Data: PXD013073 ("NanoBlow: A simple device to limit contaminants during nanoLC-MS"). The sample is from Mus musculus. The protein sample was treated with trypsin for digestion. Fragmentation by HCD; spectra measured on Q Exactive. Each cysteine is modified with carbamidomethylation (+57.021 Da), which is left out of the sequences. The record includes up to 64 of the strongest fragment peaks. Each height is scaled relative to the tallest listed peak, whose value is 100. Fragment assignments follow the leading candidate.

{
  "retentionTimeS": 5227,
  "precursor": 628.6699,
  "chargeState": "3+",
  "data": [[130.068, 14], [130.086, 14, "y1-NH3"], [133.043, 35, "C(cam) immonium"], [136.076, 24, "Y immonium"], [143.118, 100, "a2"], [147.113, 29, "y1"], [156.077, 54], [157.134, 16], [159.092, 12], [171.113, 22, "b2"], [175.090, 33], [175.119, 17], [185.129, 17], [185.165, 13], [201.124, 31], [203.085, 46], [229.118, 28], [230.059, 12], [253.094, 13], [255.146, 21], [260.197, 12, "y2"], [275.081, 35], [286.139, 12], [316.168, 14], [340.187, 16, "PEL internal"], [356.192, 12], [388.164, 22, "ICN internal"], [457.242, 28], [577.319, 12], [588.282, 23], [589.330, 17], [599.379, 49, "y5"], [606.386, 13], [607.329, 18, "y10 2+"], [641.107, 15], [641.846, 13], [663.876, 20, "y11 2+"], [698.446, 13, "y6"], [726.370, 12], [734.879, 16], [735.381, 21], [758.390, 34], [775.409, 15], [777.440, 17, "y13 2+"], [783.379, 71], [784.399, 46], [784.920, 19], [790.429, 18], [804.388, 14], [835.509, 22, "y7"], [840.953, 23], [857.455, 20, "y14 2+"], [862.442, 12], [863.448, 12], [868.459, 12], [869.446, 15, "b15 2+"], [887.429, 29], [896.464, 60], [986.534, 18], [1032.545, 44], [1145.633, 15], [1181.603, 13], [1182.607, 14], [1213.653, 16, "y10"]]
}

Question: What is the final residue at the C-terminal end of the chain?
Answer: K (lysine).

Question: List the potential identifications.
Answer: GICNLLNTYHVPELIK [very likely, 90%]

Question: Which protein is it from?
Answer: Leucine-rich PPR motif-containing protein, mitochondrial (Lrpprc, Q6PB66), residues 624 to 639.

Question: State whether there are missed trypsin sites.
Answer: None were missed.

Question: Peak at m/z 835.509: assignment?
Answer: m/z 835.509 is y7: the last 7 residues (HVPELIK), charge 1+.

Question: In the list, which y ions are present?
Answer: y1, y2, y5, y6, y7, y10, y11, y13 and y14.